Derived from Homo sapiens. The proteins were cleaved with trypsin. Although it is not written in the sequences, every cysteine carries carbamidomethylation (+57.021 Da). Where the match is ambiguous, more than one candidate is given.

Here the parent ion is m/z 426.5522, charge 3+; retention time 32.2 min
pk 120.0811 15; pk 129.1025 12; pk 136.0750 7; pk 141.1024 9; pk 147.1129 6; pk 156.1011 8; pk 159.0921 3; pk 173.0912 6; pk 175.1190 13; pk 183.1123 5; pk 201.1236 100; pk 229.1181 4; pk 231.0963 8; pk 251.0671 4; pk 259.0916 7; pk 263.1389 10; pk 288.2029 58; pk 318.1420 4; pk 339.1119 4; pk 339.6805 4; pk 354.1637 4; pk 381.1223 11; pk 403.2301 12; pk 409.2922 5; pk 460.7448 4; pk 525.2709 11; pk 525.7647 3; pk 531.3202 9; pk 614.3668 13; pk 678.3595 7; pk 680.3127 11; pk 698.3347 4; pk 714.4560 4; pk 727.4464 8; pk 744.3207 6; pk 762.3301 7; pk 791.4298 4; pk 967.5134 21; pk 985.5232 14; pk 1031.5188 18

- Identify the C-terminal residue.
  Arginine [R].

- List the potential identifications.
  #1 DIEEIM[Oxidation]KDIR	very high, 99%

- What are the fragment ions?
  175.1190: y_1 | 201.1236: a_2 | 229.1181: b_2 | 231.0963: int(EE-CO) | 259.0916: int(EE) | 288.2029: y_2 | 339.6805: y_5++ | 403.2301: y_3 | 460.7448: y_7++ | 525.2709: y_8++ | 531.3202: y_4 | 678.3595: y_5 | 727.4464: y_6-CH4SO | 791.4298: y_6 | 1031.5188: y_8-H2O